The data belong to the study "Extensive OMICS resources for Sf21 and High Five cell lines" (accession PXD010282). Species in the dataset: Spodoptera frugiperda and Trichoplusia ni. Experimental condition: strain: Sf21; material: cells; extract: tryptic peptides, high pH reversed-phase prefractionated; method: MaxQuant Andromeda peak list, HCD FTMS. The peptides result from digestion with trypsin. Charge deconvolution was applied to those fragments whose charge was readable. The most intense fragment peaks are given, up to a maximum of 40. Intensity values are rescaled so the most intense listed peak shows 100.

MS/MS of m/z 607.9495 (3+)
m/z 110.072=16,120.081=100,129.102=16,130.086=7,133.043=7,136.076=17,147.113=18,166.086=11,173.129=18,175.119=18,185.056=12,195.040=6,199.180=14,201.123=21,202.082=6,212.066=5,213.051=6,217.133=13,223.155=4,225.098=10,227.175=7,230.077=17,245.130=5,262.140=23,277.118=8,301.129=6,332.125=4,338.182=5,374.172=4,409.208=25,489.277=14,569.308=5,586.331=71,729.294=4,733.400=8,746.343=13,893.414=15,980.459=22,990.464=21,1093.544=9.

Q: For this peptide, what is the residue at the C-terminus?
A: R, arginine.

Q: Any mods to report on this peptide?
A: Yes. Modification(s): carbamidomethylation on C9.

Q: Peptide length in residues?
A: Residue count: 15.

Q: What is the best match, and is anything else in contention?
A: DNFQSHISC[Carbamidomethyl]FPSNLR (prob. 99%)

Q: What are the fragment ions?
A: immonium H at 110.072 | immonium F at 120.081 | immonium C(cam) at 133.043 | int IS-CO at 173.129 | y1 at 175.119 | int IS at 201.123 | a2 at 202.082 | b2-H2O at 212.066 | b2-NH3 at 213.051 | int FP-CO at 217.133 | int SH at 225.098 | b2 at 230.077 | int FP at 245.130 | int SHI at 338.182 | y4 at 489.277 | y5-NH3 at 569.308 | y5 at 586.331 | b6 at 729.294 | y6 at 733.400 | y8 at 980.459 | y9 at 1093.544